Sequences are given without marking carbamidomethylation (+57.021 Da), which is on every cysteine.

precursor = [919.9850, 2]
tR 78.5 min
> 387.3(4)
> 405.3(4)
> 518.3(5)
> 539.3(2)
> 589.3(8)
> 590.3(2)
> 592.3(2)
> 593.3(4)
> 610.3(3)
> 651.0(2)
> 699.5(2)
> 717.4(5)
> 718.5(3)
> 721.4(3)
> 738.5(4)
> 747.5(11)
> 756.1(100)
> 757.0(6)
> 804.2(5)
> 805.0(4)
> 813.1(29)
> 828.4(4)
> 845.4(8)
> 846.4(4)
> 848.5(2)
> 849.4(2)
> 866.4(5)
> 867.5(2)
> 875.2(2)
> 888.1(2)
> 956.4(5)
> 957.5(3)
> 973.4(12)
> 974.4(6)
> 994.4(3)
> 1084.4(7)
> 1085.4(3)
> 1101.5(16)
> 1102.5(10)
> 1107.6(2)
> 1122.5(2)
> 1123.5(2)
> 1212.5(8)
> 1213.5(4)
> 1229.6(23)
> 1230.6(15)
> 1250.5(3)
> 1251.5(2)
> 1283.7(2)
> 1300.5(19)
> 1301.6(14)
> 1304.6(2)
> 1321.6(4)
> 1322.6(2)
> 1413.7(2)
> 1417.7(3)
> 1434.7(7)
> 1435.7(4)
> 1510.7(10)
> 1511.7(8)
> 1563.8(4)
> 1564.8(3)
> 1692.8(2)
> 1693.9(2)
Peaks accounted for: {"y3 +EEK": 405.3, "y4 +L": 518.3, "y5 +A": 589.3, "y6 +Q": 717.4, "y7 +Q": 845.4, "y8 +Q": 973.4, "y9 +Q": 1101.5, "y10 +Q": 1229.6, "y11 +A": 1300.5, "y12 +L": 1413.7, "y13 +P": 1510.7, "y13++": 756.1, "y14++ +N": 813.1, "b5": 539.3, "b6 +A": 610.3, "b7 +Q": 738.5, "b8 +Q": 866.4, "b9 +Q": 994.4, "b10 +Q": 1122.5, "b11 +Q": 1250.5, "b12 +A": 1321.6, "b13 +L": 1434.7, "b14 +E": 1563.8, "b15 +E": 1692.8, "y7-NH3": 828.4, "y8-NH3": 956.4, "y9-NH3": 1084.4, "y10-NH3": 1212.5, "b6-H2O": 592.3, "b6-NH3": 593.3, "b7-NH3": 721.4, "b8-H2O": 848.5, "b8-NH3": 849.4, "b12-NH3": 1304.6, "b13-NH3": 1417.7, "y5 iso1": 590.3, "y7 iso1": 846.4, "b8 iso1": 867.5, "y8-NH3 iso1": 957.5, "y8 iso1": 974.4, "y9-NH3 iso1": 1085.4, "y9 iso1": 1102.5, "b10 iso1": 1123.5, "y10-NH3 iso1": 1213.5, "y10 iso1": 1230.6, "b11 iso1": 1251.5, "y11 iso1": 1301.6, "b12 iso1": 1322.6, "b13 iso1": 1435.7, "y13 iso1": 1511.7, "b14 iso1": 1564.8, "b15 iso1": 1693.9}
ID: TLNPLAQQQQQALEEK
Probability correct: 0.99
Monoisotopic mass: 1837.9534 Da | Precursor error: +1.1 ppm | Intensity explained: 90% | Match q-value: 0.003 | Protein: Interference hedgehog (ihog, Q9VM64) | Neutral mass: 1837.955 Da | Termini: one end was not made by the enzyme

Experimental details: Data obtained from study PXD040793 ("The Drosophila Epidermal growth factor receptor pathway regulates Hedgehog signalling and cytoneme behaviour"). Origin (species): Drosophila melanogaster. Sample details: material: whole larvae; genotype: act-Gal4, Gal80ts > UAS-Ihog-RFP; treatment: RFP-Trap pull-down of Ihog-RFP; time: 18 h transgene expression; extract: RFP-Trap immunoprecipitate. The sample was digested using trypsin. Spectra were acquired by CID fragmentation; the instrument was LTQ Orbitrap Velos. Low-resolution MS/MS; allow 0.5 m/z on fragment masses.